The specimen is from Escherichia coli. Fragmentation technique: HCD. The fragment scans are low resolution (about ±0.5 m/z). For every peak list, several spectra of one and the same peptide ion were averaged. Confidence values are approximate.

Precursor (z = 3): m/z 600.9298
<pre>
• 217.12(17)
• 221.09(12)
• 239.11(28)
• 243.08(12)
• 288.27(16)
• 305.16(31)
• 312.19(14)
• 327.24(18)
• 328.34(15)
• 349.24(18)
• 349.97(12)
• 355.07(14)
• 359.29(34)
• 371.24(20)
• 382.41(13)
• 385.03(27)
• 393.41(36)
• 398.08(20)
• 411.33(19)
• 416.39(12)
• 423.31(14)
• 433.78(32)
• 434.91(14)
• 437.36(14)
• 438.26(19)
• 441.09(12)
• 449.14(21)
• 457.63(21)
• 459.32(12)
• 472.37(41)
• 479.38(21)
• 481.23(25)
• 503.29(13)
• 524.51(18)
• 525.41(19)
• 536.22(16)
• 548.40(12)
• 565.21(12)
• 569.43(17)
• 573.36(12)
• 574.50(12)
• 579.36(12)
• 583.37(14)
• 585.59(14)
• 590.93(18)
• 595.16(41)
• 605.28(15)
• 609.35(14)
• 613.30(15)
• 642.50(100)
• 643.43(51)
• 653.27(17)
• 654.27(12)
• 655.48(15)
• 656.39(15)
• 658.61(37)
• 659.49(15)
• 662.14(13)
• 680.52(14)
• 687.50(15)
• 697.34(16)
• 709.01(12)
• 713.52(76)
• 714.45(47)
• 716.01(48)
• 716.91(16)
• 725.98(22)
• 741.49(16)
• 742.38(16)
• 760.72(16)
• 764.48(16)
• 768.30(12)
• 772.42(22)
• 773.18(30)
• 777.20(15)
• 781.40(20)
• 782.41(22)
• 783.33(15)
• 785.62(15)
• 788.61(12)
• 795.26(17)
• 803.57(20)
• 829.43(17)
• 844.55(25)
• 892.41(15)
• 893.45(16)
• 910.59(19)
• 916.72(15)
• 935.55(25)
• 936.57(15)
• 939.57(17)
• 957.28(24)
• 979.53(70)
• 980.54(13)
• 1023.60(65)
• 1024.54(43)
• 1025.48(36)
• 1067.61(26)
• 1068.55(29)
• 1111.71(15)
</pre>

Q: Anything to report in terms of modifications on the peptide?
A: Yes, it has oxidation on M1, carbamidomethylation on C3 and carbamidomethylation on C7.

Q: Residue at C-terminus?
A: Arginine (R).

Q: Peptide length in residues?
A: 16 amino acid residues.

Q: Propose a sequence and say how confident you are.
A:
1. M[+15.9949]DC[+57.0215]SSEC[+57.0215]AMAGLLALR - 98%

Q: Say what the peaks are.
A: {"288.27": "y2", "359.29": "y3", "472.37": "y4", "479.38": "b8^2+", "585.59": "y5", "595.16": "p-H2O^3+", "642.50": "y6", "643.43": "y6 isotope", "713.52": "y7", "844.55": "y8", "957.28": "b8"}